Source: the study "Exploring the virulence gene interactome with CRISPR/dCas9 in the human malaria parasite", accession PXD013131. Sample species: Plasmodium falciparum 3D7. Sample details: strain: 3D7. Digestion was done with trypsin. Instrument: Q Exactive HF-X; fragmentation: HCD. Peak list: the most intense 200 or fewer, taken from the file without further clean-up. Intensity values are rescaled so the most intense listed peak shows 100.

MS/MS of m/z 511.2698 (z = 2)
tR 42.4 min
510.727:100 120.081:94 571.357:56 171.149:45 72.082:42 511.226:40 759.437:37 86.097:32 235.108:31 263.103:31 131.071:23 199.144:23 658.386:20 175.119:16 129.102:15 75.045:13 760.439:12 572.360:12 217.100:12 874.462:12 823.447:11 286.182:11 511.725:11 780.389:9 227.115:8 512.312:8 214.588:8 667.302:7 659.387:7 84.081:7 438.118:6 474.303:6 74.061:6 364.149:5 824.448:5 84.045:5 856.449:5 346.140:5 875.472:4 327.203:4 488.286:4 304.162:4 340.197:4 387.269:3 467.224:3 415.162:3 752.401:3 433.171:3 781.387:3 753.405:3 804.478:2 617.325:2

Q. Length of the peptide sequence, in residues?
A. Its length is 9 residues.

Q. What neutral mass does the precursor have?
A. 1020.525 Da. Working: subtract the proton mass 1.00728 from the m/z, then multiply by 2.

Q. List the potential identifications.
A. FDTSPSIVR (near certain, 99%)

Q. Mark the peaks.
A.
175.119	y1
387.269	y3
474.303	y4
571.357	y5
286.182	y5++
658.386	y6
759.437	y7
874.462	y8
263.103	b2
364.149	b3
856.449	y8-H2O
346.140	b3-H2O
433.171	b4-H2O
235.108	a2
72.082	imm. V
74.061	imm. T
86.097	imm. L/I
120.081	imm. F
572.360	y5 13C
659.387	y6 13C
760.439	y7 13C
875.472	y8 13C

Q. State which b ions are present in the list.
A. b2 and b3.

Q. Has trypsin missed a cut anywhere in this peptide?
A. Missed sites: 0.

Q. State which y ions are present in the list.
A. y1, y3, y4, y5, y6, y7 and y8.